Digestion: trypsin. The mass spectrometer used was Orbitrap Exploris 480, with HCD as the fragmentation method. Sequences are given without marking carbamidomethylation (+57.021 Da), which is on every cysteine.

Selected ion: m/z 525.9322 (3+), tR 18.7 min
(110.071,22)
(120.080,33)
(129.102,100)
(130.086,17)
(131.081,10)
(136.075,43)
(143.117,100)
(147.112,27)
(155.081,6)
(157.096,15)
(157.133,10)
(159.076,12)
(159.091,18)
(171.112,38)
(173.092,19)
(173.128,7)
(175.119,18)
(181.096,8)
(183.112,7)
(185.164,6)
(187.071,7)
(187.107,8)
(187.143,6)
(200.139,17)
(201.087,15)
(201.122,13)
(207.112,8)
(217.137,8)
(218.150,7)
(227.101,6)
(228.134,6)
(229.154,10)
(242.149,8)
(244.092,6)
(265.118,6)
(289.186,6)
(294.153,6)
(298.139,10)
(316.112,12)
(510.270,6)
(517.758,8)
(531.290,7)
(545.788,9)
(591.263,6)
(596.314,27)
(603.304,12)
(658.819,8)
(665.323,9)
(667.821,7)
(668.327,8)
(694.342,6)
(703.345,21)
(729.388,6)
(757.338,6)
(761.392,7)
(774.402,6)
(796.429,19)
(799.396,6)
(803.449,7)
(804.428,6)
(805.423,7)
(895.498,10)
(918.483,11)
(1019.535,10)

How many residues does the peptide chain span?
Residue count: 15.

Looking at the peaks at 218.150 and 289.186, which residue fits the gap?
A gap of 71.036 fits alanine (A), residue mass 71.037.

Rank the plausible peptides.
- GLAEDATDEEKKAAK	99%

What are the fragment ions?
129.102 -> y1-H2O, 130.086 -> y1-NH3, 143.117 -> a2, 147.112 -> y1, 171.112 -> b2, 200.139 -> y2-H2O, 201.122 -> y2-NH3, 218.150 -> y2, 242.149 -> b3, 289.186 -> y3, 316.112 -> internal AED, 510.270 -> y9^2, 545.788 -> y10^2, 603.304 -> y11^2, 658.819 -> y12-H2O^2, 667.821 -> y12^2, 668.327 -> y12^2 13C, 694.342 -> y13-H2O^2, 703.345 -> y13^2, 918.483 -> y8, 1019.535 -> y9

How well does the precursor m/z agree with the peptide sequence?
Error -2.5 ppm vs. calculated m/z 525.9335.

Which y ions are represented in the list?
y1, y2, y3, y8, y9, y10, y11, y12 and y13.

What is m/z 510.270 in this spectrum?
That's y9^2 at m/z 510.270, in other words the last 9 residues (TDEEKKAAK), charge 2+.

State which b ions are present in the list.
b2 and b3.